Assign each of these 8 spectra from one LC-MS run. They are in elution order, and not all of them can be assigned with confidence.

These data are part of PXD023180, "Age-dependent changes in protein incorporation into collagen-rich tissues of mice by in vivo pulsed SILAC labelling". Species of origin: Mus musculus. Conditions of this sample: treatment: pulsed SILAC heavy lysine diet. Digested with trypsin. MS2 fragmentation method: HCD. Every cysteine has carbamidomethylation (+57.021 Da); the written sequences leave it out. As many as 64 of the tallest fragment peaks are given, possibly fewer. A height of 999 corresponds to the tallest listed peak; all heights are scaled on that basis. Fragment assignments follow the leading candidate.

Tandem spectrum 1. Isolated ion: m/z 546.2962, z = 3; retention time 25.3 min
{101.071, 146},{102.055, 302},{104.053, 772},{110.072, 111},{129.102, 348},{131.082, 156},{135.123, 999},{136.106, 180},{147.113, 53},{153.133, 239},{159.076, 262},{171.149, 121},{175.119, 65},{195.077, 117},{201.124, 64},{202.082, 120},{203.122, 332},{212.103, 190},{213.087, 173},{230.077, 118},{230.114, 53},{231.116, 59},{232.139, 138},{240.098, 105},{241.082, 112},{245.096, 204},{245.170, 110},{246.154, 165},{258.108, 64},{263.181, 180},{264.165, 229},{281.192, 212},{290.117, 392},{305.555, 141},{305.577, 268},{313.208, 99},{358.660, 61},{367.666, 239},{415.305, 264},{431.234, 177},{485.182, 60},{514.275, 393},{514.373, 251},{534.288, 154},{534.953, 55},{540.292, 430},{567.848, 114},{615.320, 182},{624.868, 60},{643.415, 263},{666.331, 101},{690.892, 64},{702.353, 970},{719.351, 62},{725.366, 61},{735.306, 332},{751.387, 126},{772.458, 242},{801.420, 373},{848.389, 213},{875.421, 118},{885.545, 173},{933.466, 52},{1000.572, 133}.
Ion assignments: y1 153.133 | y2 281.192 | y3 415.305 | y4 514.373 | y5 643.415 | y6 772.458 | y7 885.545 | y8 1000.572 | y9++ 567.848 | y10++ 624.868 | b2 258.108 | y1-H2O 135.123 | y1-NH3 136.106 | y2-H2O 263.181 | y2-NH3 264.165 | y5-H2O++ 313.208 | b2-H2O 240.098 | b2-NH3 241.082 | b4-H2O 485.182 | b6-NH3 735.306 | b6-H2O++ 367.666 | b7-NH3 848.389 | a1 101.071 | a2 230.114 | p-H2O+++ 540.292 | immonium E 102.055 | immonium M 104.053
Assignment: QEMNK(+6)DLEEVK(+6)QK(+6) 99%
Mods: a heavy SILAC label on K5, a heavy SILAC label on K11 and a heavy SILAC label on K13
Chemical formula: C49[13C]18H115N19O25S
Mass error: +1.9 ppm
Bond coverage: 11 of 12
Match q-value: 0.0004
From protein: Apolipoprotein A-I (Apoa1, Q00623)
Residues: 107-119
Organism: Mus musculus
Measured neutral mass: 1635.867 Da

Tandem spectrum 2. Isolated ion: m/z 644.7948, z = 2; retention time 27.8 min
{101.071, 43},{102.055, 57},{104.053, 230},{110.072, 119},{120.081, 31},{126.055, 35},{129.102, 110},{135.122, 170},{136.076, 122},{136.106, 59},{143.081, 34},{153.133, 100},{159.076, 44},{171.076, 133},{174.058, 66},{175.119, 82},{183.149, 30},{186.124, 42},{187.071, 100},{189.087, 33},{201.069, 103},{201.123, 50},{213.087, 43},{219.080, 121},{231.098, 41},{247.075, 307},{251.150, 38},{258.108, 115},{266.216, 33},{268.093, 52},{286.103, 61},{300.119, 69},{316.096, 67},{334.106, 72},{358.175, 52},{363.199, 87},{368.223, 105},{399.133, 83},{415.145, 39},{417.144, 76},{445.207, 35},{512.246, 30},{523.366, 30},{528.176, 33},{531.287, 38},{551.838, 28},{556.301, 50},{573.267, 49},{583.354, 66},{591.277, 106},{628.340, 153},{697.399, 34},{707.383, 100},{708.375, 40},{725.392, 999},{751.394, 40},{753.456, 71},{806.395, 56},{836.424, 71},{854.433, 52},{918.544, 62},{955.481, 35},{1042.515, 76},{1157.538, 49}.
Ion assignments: y1 153.133 | y3 368.223 | y4 531.287 | y5 628.340 | y6 725.392 | y6++ 363.199 | y7 854.433 | y8 955.481 | y9 1042.515 | y10 1157.538 | b2 247.075 | b3 334.106 | y1-H2O 135.122 | y1-NH3 136.106 | y6-H2O 707.383 | y7-H2O 836.424 | b3-H2O 316.096 | b4-H2O 417.144 | a2 219.080 | internal ST-H2O 171.076 | internal ST 189.087 | internal TE-H2O 213.087 | internal TE 231.098 | internal PPY 358.175 | internal PPYS 445.207 | internal PPYSQ 573.267 | immonium Q 101.071 | immonium E 102.055 | immonium M 104.053 | immonium Y 136.076
Assignment: MDSTEPPYSQK(+6) 99%
Mods: a heavy SILAC label on K11
Chemical formula: C48[13C]6H83N13O21S
Mass error: +0.2 ppm
Bond coverage: 9 of 10
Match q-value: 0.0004
From protein: Elongation factor 1-alpha 1 (Eef1a1, P10126)
Residues: 155-165
Organism: Mus musculus
Measured neutral mass: 1287.575 Da

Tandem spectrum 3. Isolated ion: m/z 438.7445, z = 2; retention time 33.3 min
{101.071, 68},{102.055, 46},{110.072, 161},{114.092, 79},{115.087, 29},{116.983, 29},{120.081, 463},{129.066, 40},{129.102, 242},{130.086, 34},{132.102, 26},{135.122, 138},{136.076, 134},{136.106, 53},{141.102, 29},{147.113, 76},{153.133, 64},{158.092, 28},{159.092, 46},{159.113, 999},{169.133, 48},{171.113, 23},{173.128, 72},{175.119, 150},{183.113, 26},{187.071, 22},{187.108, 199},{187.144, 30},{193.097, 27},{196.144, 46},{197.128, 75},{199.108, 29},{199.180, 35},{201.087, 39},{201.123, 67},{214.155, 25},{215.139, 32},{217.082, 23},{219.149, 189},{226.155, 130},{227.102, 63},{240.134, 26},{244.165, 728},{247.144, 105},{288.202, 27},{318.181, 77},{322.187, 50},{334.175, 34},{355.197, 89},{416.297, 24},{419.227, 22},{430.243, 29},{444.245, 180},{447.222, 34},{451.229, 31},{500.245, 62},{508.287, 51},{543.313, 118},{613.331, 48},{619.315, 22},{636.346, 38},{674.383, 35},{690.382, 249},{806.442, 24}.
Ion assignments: y1 147.113 | y2 244.165 | y4 444.245 | y5 543.313 | y6 690.382 | b2 187.108 | b3 334.175 | y1-H2O 129.102 | y1-NH3 130.086 | y2-H2O 226.155 | y3-H2O 355.197 | a2 159.113 | internal VA 171.113 | internal EP-CO 199.108 | internal AE 201.087 | internal VF-CO 219.149 | internal EP 227.102 | internal VF 247.144 | internal FVA 318.181 | internal FVAE 447.222 | immonium E 102.055 | immonium F 120.081
Assignment: SVFVAEPK 98%
Mods: none
Chemical formula: C41H65N9O12
Mass error: -0.9 ppm
Bond coverage: 5 of 7
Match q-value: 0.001
Measured neutral mass: 875.474 Da
Specificity: one end was not made by the enzyme

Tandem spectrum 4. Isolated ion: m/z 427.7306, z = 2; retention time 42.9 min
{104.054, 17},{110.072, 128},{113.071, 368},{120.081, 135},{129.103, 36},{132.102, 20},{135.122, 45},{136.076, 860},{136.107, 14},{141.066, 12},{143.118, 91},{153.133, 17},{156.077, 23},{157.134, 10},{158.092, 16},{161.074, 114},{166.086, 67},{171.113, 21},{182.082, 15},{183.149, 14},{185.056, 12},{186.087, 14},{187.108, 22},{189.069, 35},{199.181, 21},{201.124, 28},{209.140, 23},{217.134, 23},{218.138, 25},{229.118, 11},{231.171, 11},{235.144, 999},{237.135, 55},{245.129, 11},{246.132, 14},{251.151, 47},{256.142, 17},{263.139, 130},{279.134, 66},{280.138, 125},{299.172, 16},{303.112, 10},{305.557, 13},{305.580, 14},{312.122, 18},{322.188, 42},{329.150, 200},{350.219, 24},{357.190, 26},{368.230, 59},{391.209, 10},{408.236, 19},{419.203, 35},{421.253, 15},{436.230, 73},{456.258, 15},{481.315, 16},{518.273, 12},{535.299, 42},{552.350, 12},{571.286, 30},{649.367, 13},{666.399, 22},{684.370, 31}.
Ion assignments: y1 132.102 | y2 231.171 | y3 368.230 | y4 481.315 | y5 552.350 | y6 666.399 | b2 189.069 | b3 303.112 | y3-H2O 350.219 | y6-NH3 649.367 | a2 161.074 | immonium M 104.054 | immonium H 110.072
Assignment: GMNALHVL 90%
Mods: none
Chemical formula: C37H63N11O10S
Mass error: -1.6 ppm
Bond coverage: 6 of 7
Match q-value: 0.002
From protein: Asporin (Aspn, Q99MQ4)
Residues: 186-193
Organism: Mus musculus
Measured neutral mass: 853.447 Da
Specificity: one end was not made by the enzyme

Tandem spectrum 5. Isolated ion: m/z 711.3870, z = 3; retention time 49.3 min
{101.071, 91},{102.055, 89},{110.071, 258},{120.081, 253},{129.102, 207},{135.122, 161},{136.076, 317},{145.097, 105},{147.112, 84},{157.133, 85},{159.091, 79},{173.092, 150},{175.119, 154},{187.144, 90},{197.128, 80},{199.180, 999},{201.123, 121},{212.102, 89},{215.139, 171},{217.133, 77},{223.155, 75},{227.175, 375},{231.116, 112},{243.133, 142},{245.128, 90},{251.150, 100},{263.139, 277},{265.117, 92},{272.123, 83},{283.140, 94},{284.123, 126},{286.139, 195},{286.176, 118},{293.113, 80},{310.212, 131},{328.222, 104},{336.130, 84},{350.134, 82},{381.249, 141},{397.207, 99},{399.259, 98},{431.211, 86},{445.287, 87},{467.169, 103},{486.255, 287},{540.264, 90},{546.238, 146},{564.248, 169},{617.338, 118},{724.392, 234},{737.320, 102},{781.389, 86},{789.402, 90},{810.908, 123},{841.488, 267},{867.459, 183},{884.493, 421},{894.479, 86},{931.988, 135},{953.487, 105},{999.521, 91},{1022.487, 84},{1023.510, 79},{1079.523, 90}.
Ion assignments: y1 175.119 | y3 445.287 | y5 617.338 | y8 884.493 | y9 999.521 | y15++ 810.908 | y18++ 953.487 | b2 227.175 | b3 328.222 | b4 399.259 | b3-H2O 310.212 | b4-H2O 381.249 | a2 199.180 | internal GDV 272.123 | internal DPA 284.123 | internal IGD 286.139 | internal ITA 286.176 | immonium H 110.071
Assignment: LITAIGDVVNHDPAVGDR(cit)LR 40% or anything else 60%
Measured neutral mass: 2131.139 Da

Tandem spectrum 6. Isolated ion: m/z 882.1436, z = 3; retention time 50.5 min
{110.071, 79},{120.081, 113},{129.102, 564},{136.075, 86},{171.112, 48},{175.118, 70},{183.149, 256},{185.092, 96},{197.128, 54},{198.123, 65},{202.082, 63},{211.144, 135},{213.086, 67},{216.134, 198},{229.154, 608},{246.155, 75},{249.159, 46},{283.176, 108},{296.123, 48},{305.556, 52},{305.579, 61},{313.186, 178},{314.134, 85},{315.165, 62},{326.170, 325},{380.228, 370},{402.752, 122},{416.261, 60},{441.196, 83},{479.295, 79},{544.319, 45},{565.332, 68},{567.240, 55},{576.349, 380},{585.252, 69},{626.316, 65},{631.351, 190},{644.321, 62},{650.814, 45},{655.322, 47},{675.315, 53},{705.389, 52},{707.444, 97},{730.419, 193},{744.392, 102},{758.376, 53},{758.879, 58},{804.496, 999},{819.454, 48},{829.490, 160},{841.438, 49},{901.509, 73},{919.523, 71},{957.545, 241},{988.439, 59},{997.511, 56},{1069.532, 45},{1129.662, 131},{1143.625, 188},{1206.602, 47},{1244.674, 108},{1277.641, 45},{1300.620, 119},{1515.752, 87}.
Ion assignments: y2 229.154 | y7 707.444 | y8 804.496 | y8++ 402.752 | y9 919.523 | y11 1129.662 | y11++ 565.332 | y12 1244.674 | b2 216.134 | b3 313.186 | b8 841.438 | b10 1069.532 | b12++ 644.321 | b14 1515.752 | b14++ 758.376 | y2-H2O 211.144 | y9-H2O 901.509 | b2-H2O 198.123 | internal PGK 283.176 | internal PSE-H2O 296.123 | internal PSE 314.134 | internal LDP 326.170 | internal PPGK 380.228 | internal DPID 441.196 | internal PGKPV 479.295 | internal PPGKPV 576.349 | internal PSKPSE 626.316 | internal PMFALD 675.315 | immonium F 120.081 | b14++ 13C 758.879
Assignment: SKPSKPSEPMFALDPIDPPGKPVPL 90%
Mods: none
Chemical formula: C122H194N28O35S
Mass error: +4.1 ppm
Bond coverage: 11 of 24
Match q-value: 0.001
From protein: Titin (Ttn, A2ASS6)
Residues: 23131-23155
Organism: Mus musculus
Measured neutral mass: 2643.409 Da
Specificity: one end was not made by the enzyme

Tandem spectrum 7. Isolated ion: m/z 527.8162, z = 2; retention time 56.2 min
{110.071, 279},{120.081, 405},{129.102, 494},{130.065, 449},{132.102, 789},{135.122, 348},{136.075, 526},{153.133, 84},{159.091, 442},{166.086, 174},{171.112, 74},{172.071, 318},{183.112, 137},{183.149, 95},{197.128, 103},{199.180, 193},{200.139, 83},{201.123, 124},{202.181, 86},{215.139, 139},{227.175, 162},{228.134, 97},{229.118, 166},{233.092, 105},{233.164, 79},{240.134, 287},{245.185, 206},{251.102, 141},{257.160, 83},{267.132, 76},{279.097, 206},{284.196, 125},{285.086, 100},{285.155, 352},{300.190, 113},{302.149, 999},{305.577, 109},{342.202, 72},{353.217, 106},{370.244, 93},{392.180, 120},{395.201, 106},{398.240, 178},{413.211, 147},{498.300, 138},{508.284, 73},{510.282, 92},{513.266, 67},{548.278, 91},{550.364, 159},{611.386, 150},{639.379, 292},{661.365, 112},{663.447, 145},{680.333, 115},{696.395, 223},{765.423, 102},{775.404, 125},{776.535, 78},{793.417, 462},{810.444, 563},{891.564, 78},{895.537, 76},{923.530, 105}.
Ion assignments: y1 153.133 | y5 550.364 | y6 663.447 | y7 776.535 | y8 891.564 | b2 279.097 | b3 392.180 | y1-H2O 135.122 | a2 251.102 | immonium Y 136.075
Assignment: YDIIGNILK(+6) 80% or anything else 20%
Measured neutral mass: 1053.618 Da

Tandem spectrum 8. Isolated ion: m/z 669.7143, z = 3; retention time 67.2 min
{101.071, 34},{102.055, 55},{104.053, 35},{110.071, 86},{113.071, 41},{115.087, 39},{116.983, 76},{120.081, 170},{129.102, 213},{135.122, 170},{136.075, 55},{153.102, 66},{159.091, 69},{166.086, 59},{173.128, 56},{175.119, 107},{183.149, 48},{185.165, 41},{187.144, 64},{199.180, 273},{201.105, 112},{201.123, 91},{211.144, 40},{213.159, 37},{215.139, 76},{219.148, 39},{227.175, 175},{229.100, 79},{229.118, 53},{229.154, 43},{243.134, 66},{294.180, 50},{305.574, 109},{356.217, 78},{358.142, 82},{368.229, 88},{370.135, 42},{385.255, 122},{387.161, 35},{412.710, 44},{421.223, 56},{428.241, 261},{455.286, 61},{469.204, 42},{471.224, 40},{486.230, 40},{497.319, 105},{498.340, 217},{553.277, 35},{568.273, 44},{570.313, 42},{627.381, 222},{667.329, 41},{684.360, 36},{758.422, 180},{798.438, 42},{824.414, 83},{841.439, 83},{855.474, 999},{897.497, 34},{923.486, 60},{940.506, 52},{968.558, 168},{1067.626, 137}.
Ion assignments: y1 175.119 | y3 385.255 | y4 498.340 | y5 627.381 | y6 758.422 | y7 855.474 | y7++ 428.241 | y8 968.558 | y9 1067.626 | b2 227.175 | b3 356.217 | b4 455.286 | b5 570.313 | b6 684.360 | b7 841.439 | b7++ 421.223 | b8 940.506 | y3-NH3 368.229 | b6-NH3 667.329 | b7-NH3 824.414 | b7-NH3++ 412.710 | b8-NH3 923.486 | a2 199.180 | internal LP-CO 183.149 | internal VL-CO 185.165 | internal PM-CO 201.105 | internal EV-CO 201.123 | internal LP 211.144 | internal VL 213.159 | internal LE-CO 215.139 | internal PM 229.100 | internal EV 229.118 | internal LE 243.134 | internal PME 358.142 | internal DNR(cit) 387.161 | internal LPME 471.224 | internal VDNR(cit) 486.230 | immonium E 102.055 | immonium M 104.053
Assignment: LLEVDNR(cit)VVLPMELPIR 90%
Mods: citrullination on R7
Chemical formula: C90H155N23O26S
Mass error: -1.2 ppm
Bond coverage: 14 of 16
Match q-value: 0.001
Measured neutral mass: 2006.121 Da